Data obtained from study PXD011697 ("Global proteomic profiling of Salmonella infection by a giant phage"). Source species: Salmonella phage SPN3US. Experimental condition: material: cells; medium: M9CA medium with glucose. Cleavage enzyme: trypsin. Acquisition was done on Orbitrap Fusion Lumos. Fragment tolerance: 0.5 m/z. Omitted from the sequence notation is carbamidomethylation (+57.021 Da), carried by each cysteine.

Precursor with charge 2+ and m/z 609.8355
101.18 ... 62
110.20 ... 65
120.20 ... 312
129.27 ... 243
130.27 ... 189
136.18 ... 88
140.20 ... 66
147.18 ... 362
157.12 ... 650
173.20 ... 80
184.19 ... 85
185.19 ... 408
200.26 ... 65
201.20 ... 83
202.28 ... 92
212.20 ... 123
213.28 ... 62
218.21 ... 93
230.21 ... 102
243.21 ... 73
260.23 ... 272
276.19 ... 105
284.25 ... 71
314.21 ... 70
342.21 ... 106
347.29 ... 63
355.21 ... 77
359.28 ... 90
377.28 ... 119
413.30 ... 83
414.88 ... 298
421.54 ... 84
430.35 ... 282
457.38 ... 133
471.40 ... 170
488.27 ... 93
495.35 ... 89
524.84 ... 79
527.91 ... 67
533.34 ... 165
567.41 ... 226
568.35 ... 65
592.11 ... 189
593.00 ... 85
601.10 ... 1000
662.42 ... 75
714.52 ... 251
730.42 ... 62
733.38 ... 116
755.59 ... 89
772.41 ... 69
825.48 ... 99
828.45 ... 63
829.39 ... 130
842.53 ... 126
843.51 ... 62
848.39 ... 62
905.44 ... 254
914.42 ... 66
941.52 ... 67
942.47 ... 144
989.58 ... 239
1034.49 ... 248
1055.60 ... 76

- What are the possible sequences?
  QTFQFHGILK
Certainty: 0.99

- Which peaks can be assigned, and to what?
    601.10 precursor-H2O²⁺
  147.18 y1
  120.20 imm. F
  430.35 y4
  260.23 y2
  714.52 y6
  989.58 y8
  567.41 y5
  942.47 b8-NH3
  829.39 b7-NH3
  842.53 y7
  212.20 b2-H2O
  377.28 b3
  230.21 b2
  825.48 y7-NH3
  488.27 b4-NH3
  202.28 a2
  359.28 b3-H2O
  495.35 y8²⁺
  413.30 y4-NH3
  1055.60 b9-NH3
  243.21 y2-NH3
  284.25 y5²⁺
  772.41 b6-NH3
  941.52 b8-H2O
  568.35 y5 13C
  110.20 imm. H
  828.45 b7-H2O
  843.51 y7 13C
  101.18 a1

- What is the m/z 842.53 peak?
  The ion at m/z 842.53 is y7, corresponding to the last 7 residues (QFHGILK), charge 1+.